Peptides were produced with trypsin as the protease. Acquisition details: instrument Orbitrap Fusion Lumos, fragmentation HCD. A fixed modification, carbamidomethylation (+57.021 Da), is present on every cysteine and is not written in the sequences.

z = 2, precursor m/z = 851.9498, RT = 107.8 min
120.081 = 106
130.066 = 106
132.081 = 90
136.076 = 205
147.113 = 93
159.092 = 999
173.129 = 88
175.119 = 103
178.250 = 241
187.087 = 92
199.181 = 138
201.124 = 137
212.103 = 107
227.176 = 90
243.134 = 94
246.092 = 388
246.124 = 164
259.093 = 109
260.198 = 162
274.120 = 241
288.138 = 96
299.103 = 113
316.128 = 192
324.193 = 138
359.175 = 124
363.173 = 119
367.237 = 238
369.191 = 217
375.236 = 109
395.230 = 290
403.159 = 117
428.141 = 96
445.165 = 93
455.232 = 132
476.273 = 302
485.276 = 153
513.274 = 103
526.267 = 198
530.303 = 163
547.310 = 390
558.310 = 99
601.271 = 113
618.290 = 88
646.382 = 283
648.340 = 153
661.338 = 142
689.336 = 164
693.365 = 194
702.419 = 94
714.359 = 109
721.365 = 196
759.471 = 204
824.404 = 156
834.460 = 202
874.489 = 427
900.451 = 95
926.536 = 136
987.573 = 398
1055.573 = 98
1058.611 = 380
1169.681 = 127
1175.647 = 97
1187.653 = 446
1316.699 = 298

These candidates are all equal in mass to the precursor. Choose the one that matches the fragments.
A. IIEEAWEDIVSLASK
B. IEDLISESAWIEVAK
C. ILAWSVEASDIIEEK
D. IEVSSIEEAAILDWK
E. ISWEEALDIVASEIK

The answer is ISWEEALDIVASEIK, option E. Matching b and y ions: 2 for A, 2 for B, 2 for C, 3 for D and 11 for E.

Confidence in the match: near certain
Assignments:
| m/z | ion |
|---|---|
| 147.113 | y1 |
| 260.198 | y2 |
| 476.273 | y4 |
| 547.310 | y5 |
| 646.382 | y6 |
| 874.489 | y8 |
| 987.573 | y9 |
| 1058.611 | y10 |
| 1187.653 | y11 |
| 1316.699 | y12 |
| 201.124 | b2 |
| 369.191 | b3-H2O |
| 173.129 | a2 |
| 243.134 | EI internal |
| 246.124 | SW-CO internal |
| 259.093 | EE internal |
| 274.120 | SW internal |
| 316.128 | WE internal |
| 403.159 | SWE internal |
| 159.092 | W immonium |